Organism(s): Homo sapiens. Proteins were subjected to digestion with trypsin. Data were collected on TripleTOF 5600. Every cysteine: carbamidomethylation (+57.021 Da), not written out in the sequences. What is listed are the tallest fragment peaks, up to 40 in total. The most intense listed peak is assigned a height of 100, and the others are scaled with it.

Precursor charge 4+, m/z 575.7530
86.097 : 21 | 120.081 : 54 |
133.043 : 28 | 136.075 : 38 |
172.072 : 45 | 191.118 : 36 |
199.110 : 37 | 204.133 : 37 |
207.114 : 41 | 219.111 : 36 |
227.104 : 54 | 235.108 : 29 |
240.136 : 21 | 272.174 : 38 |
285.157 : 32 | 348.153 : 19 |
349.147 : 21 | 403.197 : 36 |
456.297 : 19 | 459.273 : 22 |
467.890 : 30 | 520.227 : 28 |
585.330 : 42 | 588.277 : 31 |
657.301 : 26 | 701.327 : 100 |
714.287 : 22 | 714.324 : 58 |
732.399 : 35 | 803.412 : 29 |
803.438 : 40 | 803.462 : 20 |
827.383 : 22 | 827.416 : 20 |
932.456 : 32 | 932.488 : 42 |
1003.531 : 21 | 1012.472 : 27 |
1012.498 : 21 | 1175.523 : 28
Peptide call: GNLYSFGCPEYGQLGHNSDGK - 0.99
PTMs: only the fixed ones
Calculated mass: 2298.9964 Da
Mass error: -5.9 ppm
Intensity explained: 59%
Cleavages seen: 10 of 20
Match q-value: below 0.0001
Protein match: Protein RCC2 (RCC2, Q9P258)
Protein positions: 273-293
Taxon: Homo sapiens
Peak assignments: 86.097 [imm. L/I] | 120.081 [imm. F] | 133.043 [imm. C(cam)] | 136.075 [imm. Y] | 172.072 [b(2)] | 199.110 [int. PE-CO] | 204.133 [y(2)] | 207.114 [int. SF-CO] | 227.104 [int. PE] | 235.108 [int. SF] | 285.157 [b(3)] | 349.147 [y(7)-NH3++] | 467.890 [y(13)+++] | 520.227 [y(5)] | 588.277 [y(11)++] | 657.301 [y(6)] | 701.327 [y(13)++] | 714.324 [y(7)] | 827.416 [y(8)] | 1012.472 [y(10)] | 1175.523 [y(11)]